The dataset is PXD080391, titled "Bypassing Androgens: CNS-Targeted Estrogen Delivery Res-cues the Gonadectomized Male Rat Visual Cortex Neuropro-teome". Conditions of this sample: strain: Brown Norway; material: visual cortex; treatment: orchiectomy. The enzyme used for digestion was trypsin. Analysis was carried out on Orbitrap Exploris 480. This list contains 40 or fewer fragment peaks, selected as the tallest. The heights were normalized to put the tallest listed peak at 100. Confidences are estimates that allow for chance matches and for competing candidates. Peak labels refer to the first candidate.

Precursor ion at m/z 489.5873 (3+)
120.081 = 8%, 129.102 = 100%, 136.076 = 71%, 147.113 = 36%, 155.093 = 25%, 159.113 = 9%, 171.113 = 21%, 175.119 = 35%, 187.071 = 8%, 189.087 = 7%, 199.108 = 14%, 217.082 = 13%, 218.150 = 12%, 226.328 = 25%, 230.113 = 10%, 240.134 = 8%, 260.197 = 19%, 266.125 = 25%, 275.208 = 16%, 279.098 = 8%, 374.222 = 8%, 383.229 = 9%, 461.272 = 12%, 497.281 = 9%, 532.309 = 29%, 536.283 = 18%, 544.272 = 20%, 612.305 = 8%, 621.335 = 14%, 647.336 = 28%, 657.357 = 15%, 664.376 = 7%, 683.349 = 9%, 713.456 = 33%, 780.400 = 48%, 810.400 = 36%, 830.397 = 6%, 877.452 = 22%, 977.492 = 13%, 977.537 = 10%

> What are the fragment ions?
147.113: y_1, 275.208: y_2, 461.272: y_4, 532.309: y_5, 647.336: y_6, 810.400: y_7, 544.272: b_5, 657.357: b_6, 129.102: y_1-H2O, 136.076: Y immonium

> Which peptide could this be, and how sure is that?
KDAQTLYDAGEKK
Confidence in the match: 99%

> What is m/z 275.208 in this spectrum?
The m/z 275.208 peak is y_2, meaning the last 2 residues (KK), charge 1+.

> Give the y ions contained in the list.
y1, y2, y4, y5, y6 and y7.

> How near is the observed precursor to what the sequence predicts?
The calculated m/z is 489.5877, so the error is -0.8 ppm.

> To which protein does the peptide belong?
Annexin A3 (Anxa3, P14669), residues 178 to 190.